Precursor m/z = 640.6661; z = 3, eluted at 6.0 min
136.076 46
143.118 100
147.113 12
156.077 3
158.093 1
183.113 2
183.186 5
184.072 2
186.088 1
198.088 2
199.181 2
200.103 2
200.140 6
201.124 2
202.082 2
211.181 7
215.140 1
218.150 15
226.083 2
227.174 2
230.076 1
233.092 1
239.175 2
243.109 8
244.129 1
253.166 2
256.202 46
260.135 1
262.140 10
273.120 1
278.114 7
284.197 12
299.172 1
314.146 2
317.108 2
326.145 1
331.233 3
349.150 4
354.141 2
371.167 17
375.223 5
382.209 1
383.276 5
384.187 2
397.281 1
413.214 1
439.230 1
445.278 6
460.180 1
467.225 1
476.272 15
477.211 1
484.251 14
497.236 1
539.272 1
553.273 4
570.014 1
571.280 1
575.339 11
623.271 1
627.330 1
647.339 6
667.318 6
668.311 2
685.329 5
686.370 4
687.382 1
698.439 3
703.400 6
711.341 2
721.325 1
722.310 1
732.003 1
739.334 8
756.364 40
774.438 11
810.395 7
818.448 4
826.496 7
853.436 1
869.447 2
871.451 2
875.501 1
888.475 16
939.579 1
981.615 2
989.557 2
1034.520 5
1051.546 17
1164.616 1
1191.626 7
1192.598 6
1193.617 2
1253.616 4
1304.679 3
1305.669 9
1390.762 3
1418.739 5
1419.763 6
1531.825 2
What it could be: {"[Carbamidomethyl]-ANQLSNALYNAQVTLDK": "fair, 70%"}
Assignments:
Imm-Y: 136.076
b7: 756.364
b3: 371.167
y9: 1051.546
y8: 888.475
y4: 476.272
b4: 484.251
y1: 147.113
y5: 575.339
y7: 774.438
y2: 262.140
b2: 243.109
b7-NH3: 739.334
internal YN: 278.114
y6: 703.400
b6-H2O: 667.318
y13-H2O: 1418.739
y9-NH3: 1034.520
y3: 375.223
b6: 685.329
b5-H2O: 553.273
y6-NH3: 686.370
internal YNA: 349.150
internal LS: 201.124
b8: 869.447
internal AQ: 200.103
internal SN: 202.082
y8-NH3: 871.451
internal LS-H2O: 183.113
internal NAQ: 314.146
b3-NH3: 354.141
y14-H2O: 1531.825
internal SN-H2O: 184.072
b2-NH3: 226.083
internal NA: 186.088
b4-NH3: 467.225
internal NAQV: 413.214
internal NA-CO: 158.093
internal SNA: 273.120
b5: 571.280
y10: 1164.616
internal NAL: 299.172
internal TL: 215.140
y2-H2O: 244.129
internal YNAQ: 477.211

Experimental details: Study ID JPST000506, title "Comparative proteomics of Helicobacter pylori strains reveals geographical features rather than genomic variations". Recorded for this sample: organism: Helicobacter pylori. The digesting enzyme was trypsin.